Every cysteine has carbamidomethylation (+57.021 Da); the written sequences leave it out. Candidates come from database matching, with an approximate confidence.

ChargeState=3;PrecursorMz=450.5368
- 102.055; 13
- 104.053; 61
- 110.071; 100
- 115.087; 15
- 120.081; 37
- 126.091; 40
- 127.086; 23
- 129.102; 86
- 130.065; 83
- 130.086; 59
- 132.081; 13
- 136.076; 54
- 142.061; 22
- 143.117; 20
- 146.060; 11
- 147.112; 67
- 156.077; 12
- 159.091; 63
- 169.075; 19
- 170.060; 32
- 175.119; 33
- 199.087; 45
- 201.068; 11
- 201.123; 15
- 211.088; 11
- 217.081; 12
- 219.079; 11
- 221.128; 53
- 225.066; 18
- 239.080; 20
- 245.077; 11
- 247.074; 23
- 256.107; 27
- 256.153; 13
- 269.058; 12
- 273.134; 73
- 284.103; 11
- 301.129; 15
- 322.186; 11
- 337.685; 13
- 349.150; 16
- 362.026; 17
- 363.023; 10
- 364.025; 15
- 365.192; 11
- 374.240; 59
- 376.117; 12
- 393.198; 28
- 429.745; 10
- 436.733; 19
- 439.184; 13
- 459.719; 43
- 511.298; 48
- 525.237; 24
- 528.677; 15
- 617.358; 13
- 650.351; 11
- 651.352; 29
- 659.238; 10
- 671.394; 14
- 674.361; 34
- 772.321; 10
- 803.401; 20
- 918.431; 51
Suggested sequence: NWMDEYHGGLK - confident
Modifications: none; Backbone bonds with an ion: 7 of 10; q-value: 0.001; Neutral mass: 1348.589 Da
Fragment assignments: 147.11 y1 | 374.24 y4 | 511.30 y5 | 256.15 y5(2+) | 674.36 y6 | 337.69 y6(2+) | 803.40 y7 | 918.43 y8 | 459.72 y8(2+) | 525.24 y9(2+) | 301.13 b2 | 129.10 y1-H2O | 130.09 y1-NH3 | 393.20 y7-H2O(2+) | 284.10 b2-NH3 | 273.13 a2 | 217.08 internal DE-CO | 219.08 internal MD-CO | 245.08 internal DE | 247.07 internal MD | 365.19 internal HGGL | 376.12 internal MDE | 102.06 Imm-E | 104.05 Imm-M | 110.07 Imm-H | 136.08 Imm-Y | 159.09 Imm-W

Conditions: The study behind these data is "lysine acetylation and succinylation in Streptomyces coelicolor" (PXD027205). The sample was taken from Streptomyces coelicolor. Recorded for this sample: strain: M145; material: mycelium cells; medium: TSB with 50 mM glucose; time: log phase, 2 days. Digestion protease: trypsin. Setup: Q Exactive HF-X, HCD.